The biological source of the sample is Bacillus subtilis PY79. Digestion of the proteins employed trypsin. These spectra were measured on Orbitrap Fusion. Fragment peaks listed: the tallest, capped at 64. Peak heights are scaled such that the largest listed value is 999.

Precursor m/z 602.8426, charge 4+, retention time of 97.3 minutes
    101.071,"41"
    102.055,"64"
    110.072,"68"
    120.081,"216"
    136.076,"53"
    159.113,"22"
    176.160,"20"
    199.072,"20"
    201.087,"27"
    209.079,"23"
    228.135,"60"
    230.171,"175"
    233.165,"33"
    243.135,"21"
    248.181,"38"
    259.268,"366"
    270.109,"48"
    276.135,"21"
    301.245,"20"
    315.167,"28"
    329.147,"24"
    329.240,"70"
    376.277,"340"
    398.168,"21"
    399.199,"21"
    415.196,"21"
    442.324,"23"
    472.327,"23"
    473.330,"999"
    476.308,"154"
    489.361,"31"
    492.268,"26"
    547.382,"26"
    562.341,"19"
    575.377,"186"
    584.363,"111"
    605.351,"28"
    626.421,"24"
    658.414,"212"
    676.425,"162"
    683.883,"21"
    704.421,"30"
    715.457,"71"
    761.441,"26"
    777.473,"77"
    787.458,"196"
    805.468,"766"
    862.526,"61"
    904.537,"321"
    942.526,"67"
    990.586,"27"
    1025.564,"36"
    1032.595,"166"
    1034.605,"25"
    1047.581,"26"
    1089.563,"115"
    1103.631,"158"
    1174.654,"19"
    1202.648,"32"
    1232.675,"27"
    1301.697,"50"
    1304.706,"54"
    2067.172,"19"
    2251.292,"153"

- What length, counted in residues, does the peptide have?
  Number of residues: 17.

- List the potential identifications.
  [TMT6plex]-VFVTEVQAESVQFLEPK[TMT6plex]
Match probability: 99%

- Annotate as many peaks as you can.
  101.071: Imm-Q
102.055: Imm-E
120.081: Imm-F
201.087: AE internal
228.135: VQ internal
230.171: whole tag
243.135: LE internal
276.135: QF internal
301.245: a1
315.167: SVQ internal
329.147: QAE internal
329.240: b1
376.277: y1
473.330: y2
476.308: b2
547.382: a3
575.377: b3
584.363: y3-H2O
658.414: b4-H2O
676.425: b4
715.457: y4
777.473: a5
787.458: b5-H2O
805.468: b5
862.526: y5
904.537: b6
990.586: y6
1032.595: b7
1103.631: b8
1232.675: b9
1301.697: b10-H2O

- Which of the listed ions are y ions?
  y1, y2, y4, y5 and y6.

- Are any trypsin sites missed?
  There are none.

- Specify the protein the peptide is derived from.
  Single-stranded DNA-binding protein A (ssbA, P37455), residues 90 to 106.